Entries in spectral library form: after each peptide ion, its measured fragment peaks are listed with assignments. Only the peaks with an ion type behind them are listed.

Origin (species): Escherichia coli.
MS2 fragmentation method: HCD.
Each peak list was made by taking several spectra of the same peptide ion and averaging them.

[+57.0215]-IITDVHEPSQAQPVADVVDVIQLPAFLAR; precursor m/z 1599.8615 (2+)
246.157 ... 52 "y2"; 256.204 ... 113 "a2"; 284.199 ... 78 "b2"; 359.241 ... 40 "y3"; 385.251 ... 44 "b3";
453.212 ... 55 "TDVH internal"; 500.274 ... 354 "b4"; 571.345 ... 47 "a5"; 599.343 ... 111 "b5"; 674.405 ... 555 "y6";
708.417 ... 69 "a6"; 736.406 ... 451 "b6"; 787.497 ... 184 "y7"; 837.458 ... 149 "a7"; 847.433 ... 47 "b7-H2O";
865.448 ... 999 "b7"; 915.550 ... 173 "y8"; 916.541 ... 40 "y8 13C"; 1028.629 ... 127 "y9"; 1127.699 ... 294 "y10";
1177.592 ... 80 "b10"; 1242.728 ... 91 "y11"; 1248.625 ... 108 "b11"; 1300.715 ... 176 "y24++"; 1341.784 ... 59 "y12";
1350.243 ... 95 "y25++"; 1376.697 ... 279 "b12"; 1440.874 ... 201 "y13"; 1555.874 ... 86 "y14"; 1572.798 ... 84 "b14";
1590.885 ... 60 "parent-H2O++"; 1591.361 ... 107 "parent-NH3++"; 1626.936 ... 134 "y15"; 1758.855 ... 108 "b16"; 1823.058 ... 470 "y17";
1934.085 ... 88 "y18-NH3"; 1951.105 ... 55 "y18"; 1957.004 ... 51 "b18"; 2022.137 ... 97 "y19"; 2072.029 ... 84 "b19";
2334.276 ... 751 "y22"; 2446.327 ... 45 "y23-NH3"; 2463.323 ... 122 "y23"; 2525.320 ... 106 "b23"
Match confidence: 99%